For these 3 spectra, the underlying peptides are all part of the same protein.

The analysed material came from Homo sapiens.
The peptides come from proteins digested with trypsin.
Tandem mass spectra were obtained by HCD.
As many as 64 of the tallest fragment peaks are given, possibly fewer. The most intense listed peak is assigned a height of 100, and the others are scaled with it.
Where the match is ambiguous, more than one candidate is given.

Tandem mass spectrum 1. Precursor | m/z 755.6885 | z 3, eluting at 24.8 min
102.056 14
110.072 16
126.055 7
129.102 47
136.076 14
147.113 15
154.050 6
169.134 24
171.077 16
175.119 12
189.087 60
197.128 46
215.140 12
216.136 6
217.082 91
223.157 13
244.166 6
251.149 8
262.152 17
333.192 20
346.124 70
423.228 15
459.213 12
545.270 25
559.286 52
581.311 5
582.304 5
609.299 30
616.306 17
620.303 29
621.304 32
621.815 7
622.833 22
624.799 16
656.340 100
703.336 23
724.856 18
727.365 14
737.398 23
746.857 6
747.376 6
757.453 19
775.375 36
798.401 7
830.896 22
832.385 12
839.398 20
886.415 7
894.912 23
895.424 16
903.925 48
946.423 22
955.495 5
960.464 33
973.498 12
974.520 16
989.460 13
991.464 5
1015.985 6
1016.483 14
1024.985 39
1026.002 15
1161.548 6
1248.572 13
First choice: SEEIEQTSLSSKNESAGPESR
Chance of being right: 99%
Alternative assignments: none found
Fragment assignments: 102.06 = imm(E) | 175.12 = y1 | 189.09 = a2 | 216.14 = int SK | 217.08 = b2 | 262.15 = y2 | 346.12 = b3 | 459.21 = b4 | 545.27 = y5 | 616.31 = y6 | 624.80 = y12 2+ | 703.34 = y7 | 724.86 = y14 2+ | 775.38 = y15 2+ | 830.90 = y16-NH3 2+ | 832.39 = y8 | 839.40 = y16 2+ | 894.91 = y17-H2O 2+ | 895.42 = y17-NH3 2+ | 903.93 = y17 2+ | 946.42 = y9 | 960.46 = y18 2+ | 1015.99 = y19-H2O 2+ | 1016.48 = y19-NH3 2+ | 1024.99 = y19 2+ | 1161.55 = y11 | 1248.57 = y12

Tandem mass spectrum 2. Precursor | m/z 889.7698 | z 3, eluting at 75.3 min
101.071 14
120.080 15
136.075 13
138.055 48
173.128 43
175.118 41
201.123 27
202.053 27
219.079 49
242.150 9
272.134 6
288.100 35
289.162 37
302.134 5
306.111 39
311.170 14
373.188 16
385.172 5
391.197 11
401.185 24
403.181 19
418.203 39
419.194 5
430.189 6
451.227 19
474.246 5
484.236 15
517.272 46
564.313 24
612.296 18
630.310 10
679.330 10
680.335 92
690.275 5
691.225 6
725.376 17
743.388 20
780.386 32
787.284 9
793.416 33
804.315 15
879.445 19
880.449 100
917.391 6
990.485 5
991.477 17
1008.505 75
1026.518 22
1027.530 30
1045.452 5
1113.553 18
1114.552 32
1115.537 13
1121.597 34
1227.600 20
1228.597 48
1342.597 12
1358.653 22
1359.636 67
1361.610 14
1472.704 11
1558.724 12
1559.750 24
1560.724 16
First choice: TVSDVGALGGSDMENLLQSLYVENR
Chance of being right: 99%
Alternative assignments: none found
Fragment assignments: 101.07 = imm(Q) | 136.08 = imm(Y) | 173.13 = a2 | 175.12 = y1 | 201.12 = b2 | 242.15 = int LQ | 272.13 = y2-NH3 | 289.16 = y2 | 302.13 = int VSD | 385.17 = b4-H2O | 403.18 = b4 | 418.20 = y3 | 484.24 = b5-H2O | 517.27 = y4 | 612.30 = b7-H2O | 630.31 = b7 | 680.34 = y5 | 725.38 = b8-H2O | 743.39 = b8 | 793.42 = y6 | 880.45 = y7 | 991.48 = y8-NH3 | 1008.51 = y8 | 1121.60 = y9

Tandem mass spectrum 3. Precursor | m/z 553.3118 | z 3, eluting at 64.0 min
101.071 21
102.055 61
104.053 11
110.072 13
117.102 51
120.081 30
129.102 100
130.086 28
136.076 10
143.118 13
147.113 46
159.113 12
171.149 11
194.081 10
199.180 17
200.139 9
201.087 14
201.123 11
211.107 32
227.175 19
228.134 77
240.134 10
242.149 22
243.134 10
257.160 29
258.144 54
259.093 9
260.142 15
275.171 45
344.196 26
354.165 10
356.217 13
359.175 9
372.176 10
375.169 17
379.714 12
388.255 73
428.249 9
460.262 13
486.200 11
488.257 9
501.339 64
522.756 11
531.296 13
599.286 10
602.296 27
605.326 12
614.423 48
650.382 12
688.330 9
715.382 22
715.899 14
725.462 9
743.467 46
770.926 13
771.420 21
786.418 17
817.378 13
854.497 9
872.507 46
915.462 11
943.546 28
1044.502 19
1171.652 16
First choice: VQMKDIAEELLLQK
Chance of being right: 99%
Alternative assignments: none found
Fragment assignments: 101.07 = imm(Q) | 102.06 = imm(E) | 104.05 = imm(M) | 129.10 = y1-H2O | 130.09 = y1-NH3 | 147.11 = y1 | 199.18 = int LL-CO | 200.14 = a2 | 201.09 = int AE | 211.11 = b2-NH3 | 227.18 = int LL | 228.13 = b2 | 242.15 = int LQ | 243.13 = int EL | 257.16 = y2-H2O | 258.14 = y2-NH3 | 259.09 = int EE | 260.14 = int MK | 275.17 = y2 | 354.17 = int EEL-H2O | 356.22 = int ELL | 359.18 = b3 | 372.18 = int EEL | 375.17 = int MKD | 388.26 = y3 | 428.25 = y7-NH3 2+ | 488.26 = int MKDI | 501.34 = y4 | 522.76 = b9 2+ | 602.30 = b5 | 614.42 = y5 | 650.38 = y11 2+ | 715.38 = b6 | 715.90 = y12 2+ | 725.46 = y6-H2O | 743.47 = y6 | 770.93 = y13-H2O 2+ | 771.42 = y13-NH3 2+ | 786.42 = b7 | 854.50 = y7-H2O | 872.51 = y7 | 915.46 = b8 | 943.55 = y8 | 1044.50 = b9 | 1171.65 = y10

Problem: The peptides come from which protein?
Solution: Regulator of G-protein signaling 22 (RGS22, Q8NE09).

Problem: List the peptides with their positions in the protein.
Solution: SEEIEQTSLSSKNESAGPESR (377-397), TVSDVGALGGSDMENLLQSLYVENR (649-673), VQMKDIAEELLLQK (984-997).

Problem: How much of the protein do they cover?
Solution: They cover 60 of 1264 residues (5%).